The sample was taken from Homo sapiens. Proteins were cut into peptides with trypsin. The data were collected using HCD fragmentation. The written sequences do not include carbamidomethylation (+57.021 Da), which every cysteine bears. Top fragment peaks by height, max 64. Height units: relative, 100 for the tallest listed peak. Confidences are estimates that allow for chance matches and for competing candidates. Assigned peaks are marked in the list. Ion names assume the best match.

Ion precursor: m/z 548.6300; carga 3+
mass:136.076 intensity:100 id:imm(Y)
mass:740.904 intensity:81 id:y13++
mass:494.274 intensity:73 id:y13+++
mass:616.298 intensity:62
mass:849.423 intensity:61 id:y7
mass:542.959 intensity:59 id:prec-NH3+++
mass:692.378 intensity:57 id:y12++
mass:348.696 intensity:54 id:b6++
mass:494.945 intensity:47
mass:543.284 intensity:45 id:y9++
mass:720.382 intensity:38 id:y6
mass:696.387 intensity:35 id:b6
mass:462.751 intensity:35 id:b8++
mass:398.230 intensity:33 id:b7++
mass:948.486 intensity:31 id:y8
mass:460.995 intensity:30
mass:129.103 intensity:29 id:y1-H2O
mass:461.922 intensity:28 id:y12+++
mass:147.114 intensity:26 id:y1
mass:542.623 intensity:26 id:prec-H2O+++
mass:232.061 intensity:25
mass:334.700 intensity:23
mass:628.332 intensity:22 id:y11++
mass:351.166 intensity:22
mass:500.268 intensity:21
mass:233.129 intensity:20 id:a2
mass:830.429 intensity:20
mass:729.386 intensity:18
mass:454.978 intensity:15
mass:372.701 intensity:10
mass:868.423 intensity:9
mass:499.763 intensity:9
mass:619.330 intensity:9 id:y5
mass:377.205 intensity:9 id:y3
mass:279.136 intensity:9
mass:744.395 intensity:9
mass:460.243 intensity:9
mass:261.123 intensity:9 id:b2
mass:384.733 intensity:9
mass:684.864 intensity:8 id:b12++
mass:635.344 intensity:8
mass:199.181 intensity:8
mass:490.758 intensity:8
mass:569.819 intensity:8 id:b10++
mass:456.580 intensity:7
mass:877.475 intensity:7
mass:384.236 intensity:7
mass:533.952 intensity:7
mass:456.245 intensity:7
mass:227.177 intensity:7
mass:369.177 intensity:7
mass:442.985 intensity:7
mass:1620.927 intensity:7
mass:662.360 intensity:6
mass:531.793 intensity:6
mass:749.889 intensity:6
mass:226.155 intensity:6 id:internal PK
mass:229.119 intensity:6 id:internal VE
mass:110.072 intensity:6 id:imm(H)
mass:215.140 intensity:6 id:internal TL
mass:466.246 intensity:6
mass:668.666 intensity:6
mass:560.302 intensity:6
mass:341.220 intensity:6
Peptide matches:
* YPKGIHVETLETEK (99%)
Modified residues: none | Elemental formula: C74H118N18O24 | Theoretical neutral mass: 1642.8566 Da | Error: +7.0 ppm | Share of listed intensity explained: 66% | Taxon: Homo sapiens | Precursor neutral mass: 1642.868 Da